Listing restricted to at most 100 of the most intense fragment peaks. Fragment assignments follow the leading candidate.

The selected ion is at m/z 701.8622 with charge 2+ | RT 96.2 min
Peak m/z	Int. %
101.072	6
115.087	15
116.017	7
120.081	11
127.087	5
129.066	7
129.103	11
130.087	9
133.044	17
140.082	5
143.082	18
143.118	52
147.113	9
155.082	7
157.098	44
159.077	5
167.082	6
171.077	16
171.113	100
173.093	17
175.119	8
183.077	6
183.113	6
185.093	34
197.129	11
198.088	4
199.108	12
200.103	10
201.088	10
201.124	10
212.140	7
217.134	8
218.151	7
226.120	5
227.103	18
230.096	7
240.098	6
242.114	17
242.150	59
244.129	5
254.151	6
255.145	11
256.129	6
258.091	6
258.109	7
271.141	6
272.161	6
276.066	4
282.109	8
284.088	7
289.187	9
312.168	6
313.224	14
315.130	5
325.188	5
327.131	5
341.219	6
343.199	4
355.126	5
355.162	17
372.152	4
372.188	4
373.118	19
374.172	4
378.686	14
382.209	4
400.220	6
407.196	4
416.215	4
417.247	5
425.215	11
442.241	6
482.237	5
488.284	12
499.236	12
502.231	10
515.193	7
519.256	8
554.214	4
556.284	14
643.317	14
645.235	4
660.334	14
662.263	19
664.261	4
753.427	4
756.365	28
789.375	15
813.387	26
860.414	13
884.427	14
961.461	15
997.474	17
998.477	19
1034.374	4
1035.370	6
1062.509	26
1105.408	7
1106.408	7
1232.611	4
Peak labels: 147.11 = y1; 218.15 = y2; 289.19 = y3; 417.25 = y4; 488.28 = y5; 660.33 = y7; 789.38 = y8; 860.41 = y9; 961.46 = y10; 1062.51 = y11; 1232.61 = y13; 171.11 = b2; 242.15 = b3; 341.22 = b4; 129.10 = y1-H2O; 130.09 = y1-NH3; 201.12 = y2-NH3; 272.16 = y3-NH3; 400.22 = y4-NH3; 143.12 = a2; 313.22 = a4; 240.10 = int AEG-H2O; 258.11 = int AEG; 271.14 = int AQA; 315.13 = int DAQ; 343.20 = int AAVT; 372.15 = int GDAQ; 101.07 = imm Q
Likeliest peptide: VAAVTTAEGDAQAAK - 99%
Theoretical neutral mass: 1401.7100 Da
Error: -0.1 ppm
Explained intensity: 37%
Backbone bonds with an ion: 12 of 14
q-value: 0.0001

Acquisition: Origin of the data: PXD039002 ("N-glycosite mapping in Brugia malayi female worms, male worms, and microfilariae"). The sample derives from Brugia malayi. Recorded for this sample: material: whole worms; time: adult male; treatment: PNGase F deglycosylation in 18O water; extract: total tryptic peptides (no enrichment). Enzyme: trypsin. Mass spectrometer: Q Exactive.